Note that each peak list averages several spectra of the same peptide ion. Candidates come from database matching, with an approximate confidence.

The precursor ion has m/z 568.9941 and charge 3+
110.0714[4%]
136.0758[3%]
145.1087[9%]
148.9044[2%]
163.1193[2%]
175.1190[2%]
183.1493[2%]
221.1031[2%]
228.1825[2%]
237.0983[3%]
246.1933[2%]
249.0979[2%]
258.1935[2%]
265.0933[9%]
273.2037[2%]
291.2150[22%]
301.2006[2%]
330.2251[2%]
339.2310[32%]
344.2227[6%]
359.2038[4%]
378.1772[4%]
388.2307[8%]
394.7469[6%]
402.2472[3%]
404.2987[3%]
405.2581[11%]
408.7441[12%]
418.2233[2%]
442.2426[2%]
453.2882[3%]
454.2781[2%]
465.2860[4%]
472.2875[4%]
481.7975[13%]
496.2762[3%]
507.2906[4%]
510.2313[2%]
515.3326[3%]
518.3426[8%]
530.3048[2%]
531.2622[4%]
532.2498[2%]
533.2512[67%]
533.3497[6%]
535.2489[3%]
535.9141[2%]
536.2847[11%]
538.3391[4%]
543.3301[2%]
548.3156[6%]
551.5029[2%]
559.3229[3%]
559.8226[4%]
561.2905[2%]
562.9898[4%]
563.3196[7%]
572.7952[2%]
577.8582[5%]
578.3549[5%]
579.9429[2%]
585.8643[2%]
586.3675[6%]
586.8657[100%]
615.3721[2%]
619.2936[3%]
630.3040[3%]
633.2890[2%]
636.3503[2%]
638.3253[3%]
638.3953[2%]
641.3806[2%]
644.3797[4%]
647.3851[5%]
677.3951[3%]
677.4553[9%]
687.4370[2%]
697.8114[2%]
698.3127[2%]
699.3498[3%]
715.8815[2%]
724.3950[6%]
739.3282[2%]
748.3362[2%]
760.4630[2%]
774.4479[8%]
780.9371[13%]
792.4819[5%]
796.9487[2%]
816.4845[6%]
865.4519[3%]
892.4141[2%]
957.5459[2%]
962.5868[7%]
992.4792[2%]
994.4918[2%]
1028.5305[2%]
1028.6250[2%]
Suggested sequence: [iTRAQ4plex]-IC[Carbamidomethyl]DPIGLDK[iTRAQ4plex]NK[iTRAQ4plex]
Probability correct: 99%
PTMs: an iTRAQ 4-plex tag on the N-terminus, carbamidomethylation on C2, an iTRAQ 4-plex tag on K9 and an iTRAQ 4-plex tag on K11
Elemental formula: C66[13C]9H129N18[15N]3O21S
Explained intensity: 58%
Bonds covered: 10 of 10
Residues whose order the peaks leave open: none
Identified fragments: y1 +K[iTRAQ4plex] 291.2150; y2 +N 405.2581; y3 +K[iTRAQ4plex] 677.4553; y3^2 339.2310; y4 +D 792.4819; y5^2 +L 453.2882; y6 +G 962.5868; y6^2 481.7975; y7^2 +I 538.3391; y8^2 +P 586.8657; y9^2 +D 644.3797; y10^2 +C[Carbamidomethyl] 724.3950; b1 +[iTRAQ4plex]-I 258.1935; b2 +C[Carbamidomethyl] 418.2233; b3 +D 533.2512; b4 +P 630.3040; y1-H2O 273.2037; y2-NH3 388.2307; y8-H2O^2 577.8582; y8-NH3^2 578.3549; y10-NH3^2 715.8815; precursor-H2O^3 562.9898; precursor-NH3^3 563.3196; int(PIGLD) 496.2762; cleaved tag 145.1087

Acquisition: Species of origin: Plasmodium falciparum. Fragmented by HCD.